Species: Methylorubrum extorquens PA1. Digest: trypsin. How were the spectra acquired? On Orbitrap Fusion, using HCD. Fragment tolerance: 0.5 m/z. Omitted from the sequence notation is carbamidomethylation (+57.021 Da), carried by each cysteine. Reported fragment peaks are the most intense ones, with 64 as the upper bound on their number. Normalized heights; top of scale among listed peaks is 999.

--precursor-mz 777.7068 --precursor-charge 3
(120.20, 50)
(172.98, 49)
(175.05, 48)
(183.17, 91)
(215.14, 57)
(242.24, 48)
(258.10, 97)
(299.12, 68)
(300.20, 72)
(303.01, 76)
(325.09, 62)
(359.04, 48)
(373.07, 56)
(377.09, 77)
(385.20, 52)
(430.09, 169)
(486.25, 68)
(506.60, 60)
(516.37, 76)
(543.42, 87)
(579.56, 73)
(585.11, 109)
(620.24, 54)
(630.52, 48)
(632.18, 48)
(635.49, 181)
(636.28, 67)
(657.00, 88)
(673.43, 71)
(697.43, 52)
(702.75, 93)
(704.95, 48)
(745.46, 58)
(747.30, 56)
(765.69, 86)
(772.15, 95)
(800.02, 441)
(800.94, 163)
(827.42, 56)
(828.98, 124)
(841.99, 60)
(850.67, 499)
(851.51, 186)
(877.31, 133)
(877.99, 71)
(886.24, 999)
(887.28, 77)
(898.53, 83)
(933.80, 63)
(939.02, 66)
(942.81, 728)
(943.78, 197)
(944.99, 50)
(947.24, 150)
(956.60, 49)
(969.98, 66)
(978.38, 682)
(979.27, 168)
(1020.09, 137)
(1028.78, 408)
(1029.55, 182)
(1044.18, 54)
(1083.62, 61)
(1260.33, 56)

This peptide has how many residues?
Its length is 21 residues.

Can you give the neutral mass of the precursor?
2330.099 Da, from (m/z − 1.00728) × 3.

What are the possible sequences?
* GSMTALATPFRDGEFDELAFR [confident, 99%]

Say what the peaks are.
175.05 (y1); 635.49 (y5); 1083.62 (y9); 800.02 (y13(2+)); 850.67 (y14(2+)); 886.24 (y15(2+)); 942.81 (y16(2+)); 978.38 (y17(2+)); 1028.78 (y18(2+)); 377.09 (b4); 632.18 (b7); 969.98 (b18(2+)); 585.11 (y15-H2O(3+)); 258.10 (b3-H2O); 430.09 (b5-H2O); 543.42 (b6-H2O); 877.31 (y15-H2O(2+) or y15-NH3(2+)); 772.15 (prec-H2O(3+)); 120.20 (immonium F)

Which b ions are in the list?
b4, b7 and b18.

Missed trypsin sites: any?
1 (after R11).